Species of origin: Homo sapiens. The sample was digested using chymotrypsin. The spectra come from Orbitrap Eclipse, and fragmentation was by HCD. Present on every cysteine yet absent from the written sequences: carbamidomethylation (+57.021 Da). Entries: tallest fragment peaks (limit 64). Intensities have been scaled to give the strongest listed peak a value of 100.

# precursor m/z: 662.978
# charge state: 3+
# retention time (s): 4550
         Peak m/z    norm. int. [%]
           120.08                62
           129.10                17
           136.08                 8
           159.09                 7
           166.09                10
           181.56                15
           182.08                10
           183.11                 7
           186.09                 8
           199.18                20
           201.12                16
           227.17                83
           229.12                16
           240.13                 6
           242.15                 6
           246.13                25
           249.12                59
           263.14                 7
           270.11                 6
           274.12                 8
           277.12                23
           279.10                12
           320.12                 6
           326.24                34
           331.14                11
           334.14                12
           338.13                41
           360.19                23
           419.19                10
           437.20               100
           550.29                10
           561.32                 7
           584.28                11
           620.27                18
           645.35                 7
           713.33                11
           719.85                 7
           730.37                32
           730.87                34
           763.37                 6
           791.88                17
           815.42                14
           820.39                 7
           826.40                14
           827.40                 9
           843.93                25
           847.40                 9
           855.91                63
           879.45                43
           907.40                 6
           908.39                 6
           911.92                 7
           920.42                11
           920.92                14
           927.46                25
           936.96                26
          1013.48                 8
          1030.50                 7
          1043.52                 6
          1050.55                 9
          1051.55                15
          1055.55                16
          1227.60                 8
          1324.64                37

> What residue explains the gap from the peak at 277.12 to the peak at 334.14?
With a residue mass of 57.02, glycine (G) matches the gap of 57.02.

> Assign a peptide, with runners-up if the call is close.
FEGAGSNPGDKTLEDRFF
P(correct): 0.99

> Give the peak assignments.
855.91: y16++, 120.08: immonium F, 249.12: a2, 1324.64: y11, 927.46: y7, 277.12: b2, 791.88: y14++, 1055.55: y8, 920.92: y17++ iso1, 826.40: y6, 334.14: b3, 920.42: y17++, 584.28: y4, 713.33: y5, 166.09: y1, 847.40: y16-NH3++, 827.40: y15++, 1227.60: y10, 719.85: y12++, 911.92: y17-NH3++, 763.37: y13++, 270.11: PGD internal

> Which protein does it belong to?
V-type proton ATPase subunit d 1 (ATP6V0D1, P61421), residues 278 to 295.

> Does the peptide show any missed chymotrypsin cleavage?
After F1, L13 and F17; 3 in total.

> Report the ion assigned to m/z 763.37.
For m/z 763.37, the assignment is y13++: the last 13 residues (SNPGDKTLEDRFF), charge 2+.

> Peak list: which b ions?
b2 and b3.